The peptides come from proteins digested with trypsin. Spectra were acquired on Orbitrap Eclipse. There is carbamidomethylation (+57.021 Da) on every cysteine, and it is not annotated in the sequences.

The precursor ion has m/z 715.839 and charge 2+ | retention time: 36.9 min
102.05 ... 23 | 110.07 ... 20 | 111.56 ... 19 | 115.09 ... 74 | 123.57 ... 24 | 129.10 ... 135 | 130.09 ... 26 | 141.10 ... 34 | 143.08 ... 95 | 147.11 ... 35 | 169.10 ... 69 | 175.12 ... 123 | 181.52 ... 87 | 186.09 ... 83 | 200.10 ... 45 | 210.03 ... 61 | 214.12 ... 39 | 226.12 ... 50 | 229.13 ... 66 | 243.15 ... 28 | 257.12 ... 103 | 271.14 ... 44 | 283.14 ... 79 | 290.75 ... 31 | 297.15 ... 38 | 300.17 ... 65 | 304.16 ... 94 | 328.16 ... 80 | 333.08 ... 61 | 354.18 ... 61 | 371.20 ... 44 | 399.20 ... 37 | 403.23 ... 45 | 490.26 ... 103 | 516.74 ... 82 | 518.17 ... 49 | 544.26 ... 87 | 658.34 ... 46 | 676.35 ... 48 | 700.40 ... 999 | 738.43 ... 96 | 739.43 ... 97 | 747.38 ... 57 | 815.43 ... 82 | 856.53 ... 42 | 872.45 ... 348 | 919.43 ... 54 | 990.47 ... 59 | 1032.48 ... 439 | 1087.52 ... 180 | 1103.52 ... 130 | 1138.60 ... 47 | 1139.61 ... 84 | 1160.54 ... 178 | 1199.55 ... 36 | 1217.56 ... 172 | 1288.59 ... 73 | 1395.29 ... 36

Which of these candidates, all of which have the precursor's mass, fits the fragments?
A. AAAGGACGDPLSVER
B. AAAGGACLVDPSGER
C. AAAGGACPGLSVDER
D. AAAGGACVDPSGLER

AAAGGACGDPLSVER (A).

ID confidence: high
Fragment matches:
  102.05 imm(E)
  115.09 a2
  143.08 b2
  175.12 y1
  186.09 int. AGG
  200.10 int. AAG
  214.12 b3
  243.15 a4
  257.12 int. AAGG
  271.14 b4
  300.17 a5
  304.16 y2
  328.16 b5
  333.08 int. CGD
  371.20 a6
  399.20 b6
  403.23 y3
  490.26 y4
  516.74 y9++
  700.40 y6
  815.43 y7
  872.45 y8
  1032.48 y9
  1103.52 y10
  1160.54 y11
  1199.55 y12-H2O
  1217.56 y12
  1288.59 y13